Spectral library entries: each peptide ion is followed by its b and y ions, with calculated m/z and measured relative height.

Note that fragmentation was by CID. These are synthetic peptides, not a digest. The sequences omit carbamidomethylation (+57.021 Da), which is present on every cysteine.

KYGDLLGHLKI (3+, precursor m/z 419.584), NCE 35
132.102,11 y1
175.097,1 b3^2
187.144,1 y3^2
255.674,11 y4^2
260.197,9 y2
284.184,13 y5^2
289.153,1 b5^2
292.166,2 b2
340.726,16 y6^2
345.695,4 b6^2
349.187,9 b3
373.281,14 y3
374.205,6 b7^2
397.268,37 y7^2
442.735,7 b8^2
464.214,17 b4
483.293,25 y9^2
499.277,17 b9^2
510.340,8 y4
563.324,99 b10^2
564.824,100 y10^2
567.361,44 y5
577.298,28 b5
680.445,7 y6
690.382,4 b6
747.404,3 b7
793.529,1 y7
884.462,1 b8
908.556,1 y8
965.578,1 y9
997.547,4 b9

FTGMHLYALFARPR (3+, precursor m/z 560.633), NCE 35
175.119,1 y1
249.123,5 b2
250.159,1 y4^2
272.172,1 y2
306.145,3 b3
323.693,2 y5^2
344.168,1 b6^2
380.235,1 y6^2
425.699,1 b7^2
428.273,1 y3
437.185,4 b4
461.218,2 b8^2
497.285,12 y8^2
499.310,3 y4
517.760,3 b9^2
553.827,8 y9^2
574.244,4 b5
591.294,1 b10^2
622.357,45 y10^2
626.813,2 b11^2
646.378,2 y5
687.328,7 b6
687.877,5 y11^2
716.388,100 y12^2
753.390,1 b13^2
759.462,1 y6
766.911,24 y13^2
830.500,1 y7
850.392,1 b7
921.429,1 b8
993.563,1 y8
1034.513,1 b9

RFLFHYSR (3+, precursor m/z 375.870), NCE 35
131.579,1 y2^2
152.592,1 b2^2
175.119,6 y1
209.134,1 b3^2
213.111,1 y3^2
262.151,19 y2
281.640,38 y4^2
304.177,2 b2
351.198,34 b5^2
355.174,4 y5^2
417.261,23 b3
425.214,100 y3
432.729,4 b6^2
476.245,2 b7^2
485.251,4 y7^2
562.273,17 y4
564.329,74 b4
701.388,4 b5
709.342,2 y5
822.426,1 y6
864.452,1 b6
969.494,1 y7

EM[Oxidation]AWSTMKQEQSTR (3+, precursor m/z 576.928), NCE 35
175.119,1 y1
182.103,1 y3^2
246.132,1 y4^2
276.167,2 y2
277.085,2 b2
310.654,1 y5^2
348.122,1 b3
363.199,10 y3
374.683,2 y6^2
438.730,18 y7^2
491.212,19 b8^2
491.257,19 y4
504.251,18 y8^2
534.202,3 b4
554.774,38 y9^2
555.241,38 b9^2
598.290,100 y10^2
619.763,1 b10^2
620.300,13 y5
621.234,3 b5
683.792,2 b11^2
691.330,48 y11^2
722.281,1 b6
726.849,56 y12^2
727.308,56 b12^2
748.358,9 y6
777.832,1 b13^2
853.322,1 b7
876.453,1 y7
981.417,1 b8
1007.494,1 y8
1109.475,1 b9
1238.518,1 b10

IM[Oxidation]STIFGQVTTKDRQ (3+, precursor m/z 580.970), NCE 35
261.127,5 b2
273.653,1 y4^2
303.178,2 y2
324.177,1 y5^2
348.159,1 b3
374.701,1 y6^2
418.204,1 y3
424.235,1 y7^2
449.206,1 b4
488.265,1 y8^2
516.775,5 y9^2
546.299,1 y4
562.291,1 b5
590.309,6 y10^2
646.852,5 y11^2
647.347,6 y5
662.352,1 b12^2
697.375,6 y12^2
709.359,1 b6
719.866,1 b13^2
740.891,100 y13^2
748.395,3 y6
766.380,1 b7
797.917,2 b14^2
814.409,15 y14^2
847.463,1 y7
894.439,1 b8
975.522,1 y8
993.507,1 b9
1032.543,1 y9
1094.555,1 b10
1179.612,1 y10
1195.603,1 b11
1292.696,1 y11
1393.743,1 y12

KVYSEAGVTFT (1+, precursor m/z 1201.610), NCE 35
368.182,1 y3
391.234,1 b3
467.250,1 y4
478.266,1 b4
524.271,1 y5
595.309,1 y6
607.309,13 b5
678.346,13 b6
724.351,1 y7
735.367,8 b7
811.383,2 y8
834.436,88 b8
935.483,46 b9
974.447,3 y9
1073.515,1 y10
1082.552,100 b10

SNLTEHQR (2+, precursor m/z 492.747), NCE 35
175.119,22 y1
202.082,42 b2
285.143,3 y4^2
303.178,25 y2
315.166,15 b3
335.667,9 y5^2
392.209,49 y6^2
416.214,18 b4
440.236,45 y3
449.230,26 y7^2
545.257,6 b5
569.279,37 y4
670.327,100 y5
682.315,23 b6
783.411,26 y6
810.374,24 b7
897.454,1 y7

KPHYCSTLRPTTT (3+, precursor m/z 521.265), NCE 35
182.111,1 b3^2
221.113,2 y2
226.155,8 b2
263.642,1 b4^2
322.161,1 y3
343.658,8 b5^2
344.703,4 y6^2
363.214,4 b3
387.174,3 b6^2
395.227,3 y7^2
419.214,10 y4
437.697,13 b7^2
438.743,5 y8^2
494.239,26 b8^2
526.277,1 b4
572.290,18 b9^2
575.315,10 y5
600.290,5 y10^2
668.819,31 y11^2
671.340,20 b11^2
686.308,3 b5
688.399,13 y6
717.346,5 y12^2
721.864,100 b12^2
773.340,2 b6
789.446,8 y7
874.388,1 b7
876.479,4 y8
1036.509,1 y9